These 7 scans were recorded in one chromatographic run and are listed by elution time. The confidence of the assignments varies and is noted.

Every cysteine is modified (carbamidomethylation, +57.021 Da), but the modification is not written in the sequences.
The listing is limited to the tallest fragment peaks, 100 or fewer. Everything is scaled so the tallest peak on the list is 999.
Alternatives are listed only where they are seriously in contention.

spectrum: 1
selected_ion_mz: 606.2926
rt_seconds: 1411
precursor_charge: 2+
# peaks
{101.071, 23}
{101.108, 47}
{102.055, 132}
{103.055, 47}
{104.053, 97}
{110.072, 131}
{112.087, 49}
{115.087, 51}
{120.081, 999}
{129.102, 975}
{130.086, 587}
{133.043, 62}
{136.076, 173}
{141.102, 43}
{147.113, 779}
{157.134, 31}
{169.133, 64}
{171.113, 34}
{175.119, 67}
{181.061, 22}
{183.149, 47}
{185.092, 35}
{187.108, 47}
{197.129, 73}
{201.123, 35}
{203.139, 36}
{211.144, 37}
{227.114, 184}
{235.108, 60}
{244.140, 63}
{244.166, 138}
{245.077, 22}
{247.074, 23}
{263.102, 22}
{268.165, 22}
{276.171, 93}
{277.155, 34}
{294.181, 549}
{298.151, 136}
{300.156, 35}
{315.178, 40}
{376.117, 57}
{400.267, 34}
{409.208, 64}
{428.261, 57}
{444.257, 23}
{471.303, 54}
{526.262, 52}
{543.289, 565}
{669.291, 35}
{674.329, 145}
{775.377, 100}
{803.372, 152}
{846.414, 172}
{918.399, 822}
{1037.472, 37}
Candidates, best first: {"SRALDMEDFK": "confident"}
Bonds covered: 8 of 9
Fragment matches: 101.108 imm. K, 102.055 imm. E, 104.053 imm. M, 112.087 imm. R-NH3, 120.081 imm. F, 129.102 y(1)-H2O, 130.086 y(1)-NH3, 147.113 y(1), 227.114 b(2)-NH3, 235.108 int. DF-CO, 244.140 b(2), 245.077 int. ED, 247.074 int. DM, 263.102 int. DF, 276.171 y(2)-H2O, 277.155 y(2)-NH3, 294.181 y(2), 298.151 b(3)-NH3, 300.156 int. ALD, 315.178 b(3), 376.117 int. DME, 400.267 a(4), 409.208 y(3), 428.261 b(4), 526.262 b(5)-NH3, 543.289 b(5), 669.291 y(5), 674.329 b(6), 775.377 a(7), 803.372 b(7), 918.399 b(8)

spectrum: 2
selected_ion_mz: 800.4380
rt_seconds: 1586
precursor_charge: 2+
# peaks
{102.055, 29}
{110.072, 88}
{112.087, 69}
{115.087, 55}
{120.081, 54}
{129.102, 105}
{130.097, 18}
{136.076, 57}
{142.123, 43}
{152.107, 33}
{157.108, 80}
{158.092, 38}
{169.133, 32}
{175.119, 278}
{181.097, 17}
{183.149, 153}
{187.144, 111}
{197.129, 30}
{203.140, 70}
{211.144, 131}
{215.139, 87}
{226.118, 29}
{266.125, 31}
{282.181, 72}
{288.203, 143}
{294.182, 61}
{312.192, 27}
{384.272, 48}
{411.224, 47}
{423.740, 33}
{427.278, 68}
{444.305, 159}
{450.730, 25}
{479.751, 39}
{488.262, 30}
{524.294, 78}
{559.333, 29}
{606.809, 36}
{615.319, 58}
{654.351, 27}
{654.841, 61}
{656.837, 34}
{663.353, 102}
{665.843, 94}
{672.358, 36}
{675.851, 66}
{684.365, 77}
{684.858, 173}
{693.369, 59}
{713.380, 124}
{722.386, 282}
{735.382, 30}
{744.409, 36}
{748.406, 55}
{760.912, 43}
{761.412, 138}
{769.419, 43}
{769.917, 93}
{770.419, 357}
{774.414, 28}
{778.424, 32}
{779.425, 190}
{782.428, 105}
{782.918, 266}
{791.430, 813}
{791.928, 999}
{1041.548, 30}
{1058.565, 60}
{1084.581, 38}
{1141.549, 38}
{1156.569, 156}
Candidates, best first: {"LTPLAEEMRDRLR": "confident"}
Bonds covered: 8 of 12
Fragment matches: 102.055 imm. E, 112.087 imm. R-NH3, 157.108 y(1)-H2O, 158.092 y(1)-NH3, 175.119 y(1), 183.149 int. PL-CO, 187.144 a(2), 197.129 b(2)-H2O, 211.144 int. PL, 215.139 b(2), 282.181 int. PLA, 288.203 y(2), 294.182 b(3)-H2O, 312.192 b(3), 411.224 int. PLAE, 423.740 y(6)++, 427.278 y(3)-NH3, 444.305 y(3), 479.751 y(7)-NH3++, 488.262 y(7)++, 559.333 y(4), 656.837 b(11)++, 684.365 y(11)-H2O++, 684.858 y(11)-NH3++, 693.369 y(11)++, 713.380 b(12)++, 735.382 y(12)-NH3++, 791.430 precursor-H2O++, 791.928 precursor-NH3++, 1041.548 b(9), 1156.569 b(10)

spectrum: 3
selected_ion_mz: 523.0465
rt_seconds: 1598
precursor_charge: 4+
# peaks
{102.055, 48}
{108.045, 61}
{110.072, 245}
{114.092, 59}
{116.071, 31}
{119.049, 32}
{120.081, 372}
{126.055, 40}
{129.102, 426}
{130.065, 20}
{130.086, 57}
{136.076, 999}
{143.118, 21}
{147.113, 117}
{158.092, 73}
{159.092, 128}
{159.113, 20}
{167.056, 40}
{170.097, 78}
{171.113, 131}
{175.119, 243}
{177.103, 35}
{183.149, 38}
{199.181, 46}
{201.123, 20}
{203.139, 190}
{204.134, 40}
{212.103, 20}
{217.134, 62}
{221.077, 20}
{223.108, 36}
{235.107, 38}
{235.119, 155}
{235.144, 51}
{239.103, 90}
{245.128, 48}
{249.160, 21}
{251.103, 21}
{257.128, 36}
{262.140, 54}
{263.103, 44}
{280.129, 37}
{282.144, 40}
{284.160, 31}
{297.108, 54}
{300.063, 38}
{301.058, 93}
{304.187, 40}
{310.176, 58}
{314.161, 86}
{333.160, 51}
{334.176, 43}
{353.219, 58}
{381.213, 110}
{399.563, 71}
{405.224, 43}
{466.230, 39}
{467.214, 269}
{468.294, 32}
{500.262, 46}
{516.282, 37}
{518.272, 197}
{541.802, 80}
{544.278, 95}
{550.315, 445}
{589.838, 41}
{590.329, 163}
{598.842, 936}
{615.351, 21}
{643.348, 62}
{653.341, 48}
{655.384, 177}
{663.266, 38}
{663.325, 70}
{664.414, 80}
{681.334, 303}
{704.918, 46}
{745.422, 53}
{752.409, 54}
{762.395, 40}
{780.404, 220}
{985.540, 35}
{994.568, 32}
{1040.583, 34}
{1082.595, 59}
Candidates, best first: {"HPPSVYVLPPTREQLSLR": "probable"}
Bonds covered: 8 of 17
Fragment matches: 102.055 imm. E, 110.072 imm. H, 136.076 imm. Y, 158.092 y(1)-NH3, 175.119 y(1), 201.123 int. LS, 235.119 b(2), 282.144 int. PPS, 284.160 int. PSV, 314.161 b(3)-H2O, 381.213 int. PPSV, 399.563 y(10)+++, 500.262 b(5)-H2O, 518.272 b(5), 541.802 y(9)-NH3++, 544.278 int. PPSVY, 550.315 y(9)++, 589.838 y(10)-H2O++, 590.329 y(10)-NH3++, 598.842 y(10)++, 643.348 int. PPSVYV, 653.341 a(6), 655.384 y(11)++, 663.325 b(6)-H2O, 681.334 b(6), 704.918 y(12)++, 745.422 y(6), 752.409 a(7), 762.395 b(7)-H2O, 780.404 b(7), 985.540 y(8)-NH3, 1082.595 y(9)-NH3

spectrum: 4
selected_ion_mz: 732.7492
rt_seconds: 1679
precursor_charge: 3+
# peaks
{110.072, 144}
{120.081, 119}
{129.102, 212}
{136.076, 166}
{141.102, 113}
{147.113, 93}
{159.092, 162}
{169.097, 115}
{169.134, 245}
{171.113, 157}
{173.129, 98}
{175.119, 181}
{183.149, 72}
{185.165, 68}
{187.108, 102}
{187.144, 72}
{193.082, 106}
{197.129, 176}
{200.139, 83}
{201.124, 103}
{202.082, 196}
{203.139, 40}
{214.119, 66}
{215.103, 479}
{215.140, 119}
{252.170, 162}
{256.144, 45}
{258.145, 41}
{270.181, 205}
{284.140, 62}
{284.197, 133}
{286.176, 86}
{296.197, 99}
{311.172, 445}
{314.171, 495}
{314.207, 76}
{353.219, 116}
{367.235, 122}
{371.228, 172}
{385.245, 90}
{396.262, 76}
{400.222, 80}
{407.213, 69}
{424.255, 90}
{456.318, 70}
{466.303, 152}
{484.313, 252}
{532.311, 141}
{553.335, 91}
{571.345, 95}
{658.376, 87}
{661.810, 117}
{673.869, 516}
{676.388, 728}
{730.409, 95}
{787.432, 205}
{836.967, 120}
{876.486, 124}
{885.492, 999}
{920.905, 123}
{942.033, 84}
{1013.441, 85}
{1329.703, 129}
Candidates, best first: {"VDVLPVNLPGEHGQRLPISR": "probable"}
Bonds covered: 9 of 19
Fragment matches: 110.072 imm. H, 175.119 y(1), 187.108 a(2), 215.103 b(2), 286.176 a(3), 311.172 int. PVN, 314.171 b(3), 424.255 int. LPVN, 532.311 y(9)++, 673.869 y(12)++, 730.409 y(13)++, 787.432 y(14)++, 836.967 y(15)++, 876.486 y(16)-H2O++, 885.492 y(16)++, 942.033 y(17)++, 1329.703 y(12)-NH3

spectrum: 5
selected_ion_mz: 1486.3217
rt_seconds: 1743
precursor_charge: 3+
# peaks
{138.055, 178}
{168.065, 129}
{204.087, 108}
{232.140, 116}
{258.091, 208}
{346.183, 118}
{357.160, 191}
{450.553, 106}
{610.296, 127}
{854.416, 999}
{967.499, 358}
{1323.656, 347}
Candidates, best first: {"QM[Oxidation]LCTCLGNGVSCQETAVTQTYGGNSNGEPCVLPFTYNGR": "possible"}
Fragment matches: 232.140 y(2), 258.091 b(2)-H2O, 346.183 y(3), 357.160 int. PCV, 610.296 y(5), 854.416 y(7), 967.499 y(8), 1323.656 y(11)

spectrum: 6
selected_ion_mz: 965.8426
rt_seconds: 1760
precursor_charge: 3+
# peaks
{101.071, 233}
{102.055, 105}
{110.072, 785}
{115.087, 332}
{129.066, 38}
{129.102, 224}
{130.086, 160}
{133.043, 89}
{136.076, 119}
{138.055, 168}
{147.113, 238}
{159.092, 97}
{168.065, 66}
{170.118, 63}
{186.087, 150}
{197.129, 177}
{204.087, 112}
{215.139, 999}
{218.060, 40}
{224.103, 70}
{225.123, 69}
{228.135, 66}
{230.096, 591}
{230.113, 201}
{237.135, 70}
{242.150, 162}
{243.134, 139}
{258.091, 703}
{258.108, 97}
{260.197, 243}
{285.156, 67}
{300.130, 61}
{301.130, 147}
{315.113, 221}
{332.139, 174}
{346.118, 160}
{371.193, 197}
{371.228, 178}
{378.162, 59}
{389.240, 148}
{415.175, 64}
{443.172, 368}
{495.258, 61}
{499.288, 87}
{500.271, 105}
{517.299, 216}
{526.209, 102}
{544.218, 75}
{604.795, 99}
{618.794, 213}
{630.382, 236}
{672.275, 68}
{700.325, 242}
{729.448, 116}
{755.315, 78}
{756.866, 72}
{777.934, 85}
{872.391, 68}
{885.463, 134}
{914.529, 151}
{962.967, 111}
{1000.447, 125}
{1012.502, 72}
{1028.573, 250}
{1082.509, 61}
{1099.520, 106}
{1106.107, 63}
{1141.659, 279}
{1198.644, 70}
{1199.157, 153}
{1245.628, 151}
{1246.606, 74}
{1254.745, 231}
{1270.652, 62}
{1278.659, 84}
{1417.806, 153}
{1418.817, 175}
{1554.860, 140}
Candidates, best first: {"ELPCGQTQTVQVHYILNGQVLQELK": "confident"}
Bonds covered: 16 of 24
Fragment matches: 101.071 imm. Q, 102.055 a(1), 110.072 imm. H, 129.102 y(1)-H2O, 130.086 y(1)-NH3, 133.043 imm. C(cam), 136.076 imm. Y, 147.113 y(1), 186.087 int. GQ, 215.139 a(2), 218.060 int. CG, 225.123 b(2)-H2O, 228.135 int. VQ, 230.096 int. PC-CO, 230.113 int. QT, 237.135 int. VH, 242.150 int. LQ, 243.134 b(2), 258.091 int. PC, 258.108 int. QE, 260.197 y(2), 285.156 int. LNG, 300.130 int. NGQ, 301.130 int. HY, 315.113 int. PCG, 346.118 int. CGQ, 371.193 int. LQE, 371.228 y(3)-H2O, 389.240 y(3), 443.172 int. PCGQ, 499.288 y(4)-H2O, 500.271 y(4)-NH3, 517.299 y(4), 544.218 int. PCGQT, 630.382 y(5), 672.275 int. PCGQTQ, 729.448 y(6), 777.934 y(13)++, 914.529 y(8), 1028.573 y(9), 1106.107 y(19)++, 1141.659 y(10), 1198.644 y(21)++, 1245.628 b(22)-NH3++, 1254.745 y(11), 1278.659 y(22)++, 1417.806 y(12), 1418.817 y(12) M+1, 1554.860 y(13)

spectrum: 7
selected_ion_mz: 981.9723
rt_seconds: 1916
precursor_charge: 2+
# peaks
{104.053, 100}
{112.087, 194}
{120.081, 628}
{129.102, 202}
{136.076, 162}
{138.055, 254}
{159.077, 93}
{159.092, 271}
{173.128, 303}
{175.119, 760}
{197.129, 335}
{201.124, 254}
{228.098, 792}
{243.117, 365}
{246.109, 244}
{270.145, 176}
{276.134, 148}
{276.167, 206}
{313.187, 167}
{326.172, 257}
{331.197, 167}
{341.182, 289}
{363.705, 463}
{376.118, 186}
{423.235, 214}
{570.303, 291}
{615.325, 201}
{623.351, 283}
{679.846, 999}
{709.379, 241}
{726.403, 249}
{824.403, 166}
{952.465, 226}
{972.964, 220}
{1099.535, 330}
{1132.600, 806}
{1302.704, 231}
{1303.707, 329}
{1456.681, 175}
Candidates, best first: {"ASSIMDELFQDRFFTR": "confident"}
Bonds covered: 9 of 15
Fragment matches: 104.053 imm. M, 112.087 imm. R-NH3, 120.081 imm. F, 159.077 b(2), 173.128 int. SI-CO, 175.119 y(1), 201.124 int. SI, 228.098 b(3)-H2O, 246.109 b(3), 276.134 int. FQ, 276.167 y(2), 341.182 b(4)-H2O, 376.118 int. MDE, 423.235 y(3), 570.303 y(4), 615.325 y(9)++, 679.846 y(10)++, 709.379 y(5)-NH3, 726.403 y(5), 824.403 y(6)-NH3, 952.465 y(7)-NH3, 972.964 precursor-H2O++, 1099.535 y(8)-NH3, 1456.681 y(11)-NH3

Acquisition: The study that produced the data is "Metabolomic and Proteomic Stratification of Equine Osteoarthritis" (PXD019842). Taxonomy: Equus caballus. Sample details: material: synovial fluid; extract: ProteoMiner depleted. The sample was digested using trypsin. Measured on Q Exactive.